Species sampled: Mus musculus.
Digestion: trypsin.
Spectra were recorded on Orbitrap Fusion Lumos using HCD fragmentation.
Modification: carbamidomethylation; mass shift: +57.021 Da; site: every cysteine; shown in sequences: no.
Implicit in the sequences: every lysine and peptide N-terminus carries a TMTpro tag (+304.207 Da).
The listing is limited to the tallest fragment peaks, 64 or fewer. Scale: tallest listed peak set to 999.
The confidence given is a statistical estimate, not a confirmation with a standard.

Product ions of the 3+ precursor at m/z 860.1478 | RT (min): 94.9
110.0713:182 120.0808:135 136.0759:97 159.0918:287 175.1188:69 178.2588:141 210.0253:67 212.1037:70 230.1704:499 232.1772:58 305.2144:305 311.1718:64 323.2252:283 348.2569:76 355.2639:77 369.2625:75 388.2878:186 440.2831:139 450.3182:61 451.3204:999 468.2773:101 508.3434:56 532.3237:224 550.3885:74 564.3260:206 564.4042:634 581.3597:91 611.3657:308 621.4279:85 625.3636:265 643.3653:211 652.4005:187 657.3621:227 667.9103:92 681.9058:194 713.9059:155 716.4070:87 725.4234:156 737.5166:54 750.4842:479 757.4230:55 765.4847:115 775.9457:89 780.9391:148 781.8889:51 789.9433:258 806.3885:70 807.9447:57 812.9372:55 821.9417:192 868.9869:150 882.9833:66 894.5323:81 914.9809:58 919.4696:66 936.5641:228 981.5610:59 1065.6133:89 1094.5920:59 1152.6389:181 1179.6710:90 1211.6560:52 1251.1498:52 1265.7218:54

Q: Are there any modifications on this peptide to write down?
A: Yes. The peptide carries the following: oxidation on M2.

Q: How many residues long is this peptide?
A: Peptide length = 12 residues.

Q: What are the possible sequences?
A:
1) KM(+15.99)ENWLSEWWLK 0.99

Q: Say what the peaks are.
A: 159.0918 (W immonium); 305.2144 (intact tag); 369.2625 (b1²⁺); 451.3204 (y1); 564.3260 (b4²⁺); 564.4042 (y2); 657.3621 (b5²⁺); 713.9059 (b6²⁺); 737.5166 (b1); 750.4842 (y3); 757.4230 (b7²⁺); 812.9372 (b8-H2O²⁺); 821.9417 (b8²⁺); 914.9809 (b9²⁺); 936.5641 (y4); 1065.6133 (y5); 1152.6389 (y6); 1265.7218 (y7)

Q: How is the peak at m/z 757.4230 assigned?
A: m/z: 757.4230 | Ion: b7²⁺ | Description: the first 7 residues (KMENWLS), charge 2+

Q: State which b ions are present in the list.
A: b1, b4, b5, b6, b7, b8 and b9.

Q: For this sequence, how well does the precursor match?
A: Against the calculated m/z of 860.1485, the error is -0.8 ppm.